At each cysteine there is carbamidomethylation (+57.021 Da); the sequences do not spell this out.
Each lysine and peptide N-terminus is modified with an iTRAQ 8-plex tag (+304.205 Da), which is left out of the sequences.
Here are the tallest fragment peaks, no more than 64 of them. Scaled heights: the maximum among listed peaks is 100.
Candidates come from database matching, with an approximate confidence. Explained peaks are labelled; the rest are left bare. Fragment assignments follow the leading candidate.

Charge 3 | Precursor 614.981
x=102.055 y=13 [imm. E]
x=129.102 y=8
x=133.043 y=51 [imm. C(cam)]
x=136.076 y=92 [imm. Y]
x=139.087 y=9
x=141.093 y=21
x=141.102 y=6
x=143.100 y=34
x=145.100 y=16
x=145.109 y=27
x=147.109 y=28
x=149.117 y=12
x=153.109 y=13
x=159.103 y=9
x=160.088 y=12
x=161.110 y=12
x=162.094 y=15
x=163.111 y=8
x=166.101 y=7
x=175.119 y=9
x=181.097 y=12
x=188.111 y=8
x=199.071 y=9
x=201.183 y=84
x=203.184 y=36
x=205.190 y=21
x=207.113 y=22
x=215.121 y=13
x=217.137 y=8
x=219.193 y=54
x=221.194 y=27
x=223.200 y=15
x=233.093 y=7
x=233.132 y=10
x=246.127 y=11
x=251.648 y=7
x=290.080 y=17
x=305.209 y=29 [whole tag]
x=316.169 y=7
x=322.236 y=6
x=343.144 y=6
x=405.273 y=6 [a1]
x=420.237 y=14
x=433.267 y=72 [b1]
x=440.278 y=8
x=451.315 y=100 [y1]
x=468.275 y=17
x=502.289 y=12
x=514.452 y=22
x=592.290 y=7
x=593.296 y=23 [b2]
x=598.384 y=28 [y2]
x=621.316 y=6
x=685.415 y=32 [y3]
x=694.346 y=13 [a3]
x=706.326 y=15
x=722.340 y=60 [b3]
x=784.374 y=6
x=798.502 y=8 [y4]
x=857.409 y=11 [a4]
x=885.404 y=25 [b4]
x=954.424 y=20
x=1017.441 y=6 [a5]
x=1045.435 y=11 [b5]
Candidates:
* QCEYCLSFK [near certain, 99%]
Molecular formula: C67[13C]14H127N19[15N]2O23S2; Theoretical neutral mass: 1841.9266 Da; Protein: S-(hydroxymethyl)glutathione dehydrogenase (MAE_21280, B0JFU5); Order not fixed by the main ion series: none

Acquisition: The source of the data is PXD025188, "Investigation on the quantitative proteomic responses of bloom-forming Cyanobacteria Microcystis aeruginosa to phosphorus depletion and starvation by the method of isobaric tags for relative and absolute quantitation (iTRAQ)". Derived from Microcystis aeruginosa. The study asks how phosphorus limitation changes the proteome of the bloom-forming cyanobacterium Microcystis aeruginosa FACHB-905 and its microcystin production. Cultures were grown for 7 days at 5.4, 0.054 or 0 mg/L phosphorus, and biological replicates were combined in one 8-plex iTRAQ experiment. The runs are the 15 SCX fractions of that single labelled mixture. The sample: strain: FACHB-905; material: cells; medium: BG-11 with varied phosphorus; time: 7 days; mixed conditions: phosphorus 5.4 mg/L (2 replicates), 0.054 mg/L (3 replicates), 0 mg/L (3 replicates); fraction: SCX fraction 7. enzyme=trypsin. MS2 spectra: HCD, acquired on Q Exactive HF.